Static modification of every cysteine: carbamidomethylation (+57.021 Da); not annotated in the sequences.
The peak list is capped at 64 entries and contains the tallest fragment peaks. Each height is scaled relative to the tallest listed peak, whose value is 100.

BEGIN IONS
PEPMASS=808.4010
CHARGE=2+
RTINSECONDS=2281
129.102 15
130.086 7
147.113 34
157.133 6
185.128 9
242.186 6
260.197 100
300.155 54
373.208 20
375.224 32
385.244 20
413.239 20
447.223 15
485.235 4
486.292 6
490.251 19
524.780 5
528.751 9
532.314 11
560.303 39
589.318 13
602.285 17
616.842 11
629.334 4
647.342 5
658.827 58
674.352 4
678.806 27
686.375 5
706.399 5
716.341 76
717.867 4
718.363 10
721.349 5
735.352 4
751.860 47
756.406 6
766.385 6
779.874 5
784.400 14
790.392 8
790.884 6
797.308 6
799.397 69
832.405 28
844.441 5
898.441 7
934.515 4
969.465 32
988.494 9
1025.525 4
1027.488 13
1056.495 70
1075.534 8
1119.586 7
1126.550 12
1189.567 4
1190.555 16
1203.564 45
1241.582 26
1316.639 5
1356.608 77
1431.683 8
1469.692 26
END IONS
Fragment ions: y1 147.11, y2 260.20, y3 375.22, y4 490.25, y5 589.32, y6 718.36, y7 832.41, y8 969.47, y8++ 485.24, y9 1056.50, y9++ 528.75, y10 1203.56, y10++ 602.29, y11 1316.64, y11++ 658.83, y12 1431.68, y12++ 716.34, y13++ 751.86, b2 185.13, b3 300.16, b4 413.24, b5 560.30, b6 647.34, b7 784.40, b8 898.44, b9 1027.49, b10 1126.55, b11 1241.58, b12 1356.61, b12++ 678.81, b13 1469.69, b13++ 735.35, y1-H2O 129.10, y1-NH3 130.09, y2-H2O 242.19, b6-H2O 629.33, b7-H2O 766.39, a2 157.13, a4 385.24, a5 532.31, a7 756.41, precursor-H2O++ 799.40, int. ADLF 447.22
Call: IADLFSHNEVDDLK, probability 0.99
Formula: C71H110N18O25 | Calculated monoisotopic mass: 1614.7890 Da | Intensity explained: 88% | Cleavages seen: 13 of 13 | Measured neutral mass: 1614.787 Da | Order taken from the database: none

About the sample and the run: Sample details: run type: standard. Ion dissociation was performed by HCD. Source: synthetic peptides.